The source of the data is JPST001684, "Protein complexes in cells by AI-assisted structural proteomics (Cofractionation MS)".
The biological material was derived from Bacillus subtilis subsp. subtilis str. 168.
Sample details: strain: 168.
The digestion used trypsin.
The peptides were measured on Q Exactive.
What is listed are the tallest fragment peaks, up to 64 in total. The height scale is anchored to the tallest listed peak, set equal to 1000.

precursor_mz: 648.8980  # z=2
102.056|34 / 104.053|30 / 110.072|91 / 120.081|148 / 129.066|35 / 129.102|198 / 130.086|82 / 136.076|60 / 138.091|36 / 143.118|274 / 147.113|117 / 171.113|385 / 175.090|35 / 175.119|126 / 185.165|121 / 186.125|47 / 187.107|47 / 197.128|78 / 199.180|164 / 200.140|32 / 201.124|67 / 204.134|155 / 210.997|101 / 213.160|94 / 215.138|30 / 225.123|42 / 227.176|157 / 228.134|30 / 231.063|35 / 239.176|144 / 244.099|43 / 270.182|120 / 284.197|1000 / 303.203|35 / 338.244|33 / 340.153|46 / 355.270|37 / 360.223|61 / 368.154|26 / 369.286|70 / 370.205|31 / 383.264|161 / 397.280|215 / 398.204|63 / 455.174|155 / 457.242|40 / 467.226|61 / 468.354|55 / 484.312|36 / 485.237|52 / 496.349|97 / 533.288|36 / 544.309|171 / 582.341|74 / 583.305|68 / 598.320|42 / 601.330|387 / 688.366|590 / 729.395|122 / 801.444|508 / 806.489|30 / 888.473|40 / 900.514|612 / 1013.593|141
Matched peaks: y1 (147.113) | y2 (204.134) | y3 (303.203) | y4 (360.223) | y6 (544.309) | y7 (601.330) | y8 (688.366) | y9 (801.444) | y10 (900.514) | y11 (1013.593) | b2 (171.113) | b3 (284.197) | b4 (397.280) | b5 (496.349) | y1-H2O (129.102) | y1-NH3 (130.086) | y2-H2O (186.125) | y2-NH3 (187.107) | a2 (143.118) | a4 (369.286) | a5 (468.354) | int IV-CO (185.165) | int LL-CO (199.180) | int LS (201.124) | int IV (213.160) | int LL (227.176) | int PSGVG (398.204)
Rank 1: GLLIVLSGPSGVGK
How sure: 99%
Modified residues: none
Molecular formula: C59H105N15O17
Species: Bacillus subtilis
Precursor neutral mass: 1295.781 Da